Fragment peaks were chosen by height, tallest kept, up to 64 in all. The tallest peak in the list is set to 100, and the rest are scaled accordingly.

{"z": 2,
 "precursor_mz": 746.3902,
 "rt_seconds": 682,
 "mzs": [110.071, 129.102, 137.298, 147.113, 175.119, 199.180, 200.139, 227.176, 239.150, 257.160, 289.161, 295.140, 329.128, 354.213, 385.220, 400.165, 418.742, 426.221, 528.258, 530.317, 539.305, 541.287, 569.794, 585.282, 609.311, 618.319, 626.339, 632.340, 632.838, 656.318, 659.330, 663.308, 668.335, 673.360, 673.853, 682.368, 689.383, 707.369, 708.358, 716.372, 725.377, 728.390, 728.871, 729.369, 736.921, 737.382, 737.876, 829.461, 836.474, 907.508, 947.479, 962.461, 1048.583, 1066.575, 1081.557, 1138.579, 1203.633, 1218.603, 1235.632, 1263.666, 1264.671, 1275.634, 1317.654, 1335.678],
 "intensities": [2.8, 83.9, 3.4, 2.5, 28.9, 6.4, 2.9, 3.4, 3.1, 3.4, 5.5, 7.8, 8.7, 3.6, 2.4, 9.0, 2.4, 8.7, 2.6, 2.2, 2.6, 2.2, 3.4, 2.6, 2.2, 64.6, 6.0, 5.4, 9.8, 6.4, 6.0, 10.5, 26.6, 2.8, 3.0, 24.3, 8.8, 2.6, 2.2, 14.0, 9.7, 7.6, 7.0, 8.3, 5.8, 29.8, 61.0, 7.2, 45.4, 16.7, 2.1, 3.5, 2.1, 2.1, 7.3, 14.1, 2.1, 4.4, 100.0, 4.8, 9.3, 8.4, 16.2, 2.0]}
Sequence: RVEYDVAEAQRR
Estimated probability: 0.90
Calculated mass: 1490.7590 Da
Error: +4.6 ppm
Explained intensity: 26%
Backbone bonds with an ion: 5 of 11
Protein match: Metallophosphoesterase (Amuc_1856, B2UN59)
Protein positions: 223-234
Protein's organism: Akkermansia muciniphila
Neutral mass: 1490.766 Da
Peak identities:
175.119 → y1
239.150 → b2-NH3
385.220 → b3
530.317 → y4
659.330 → b11 2+
663.308 → b5
668.335 → y11 2+
737.382 → precursor-H2O 2+
737.876 → precursor-NH3 2+
829.461 → y7
962.461 → b8
1317.654 → b11
1335.678 → y11

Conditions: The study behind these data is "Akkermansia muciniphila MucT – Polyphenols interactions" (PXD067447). Taxon: Akkermansia muciniphila ATCC BAA-835. Recorded for this sample: strain: MucT (ATCC BAA-835); material: cells; medium: basal medium; treatment: vehicle control; time: 21 h. Enzymatic digestion was performed using trypsin. Fragment spectra were generated by HCD and measured on Orbitrap Exploris 480.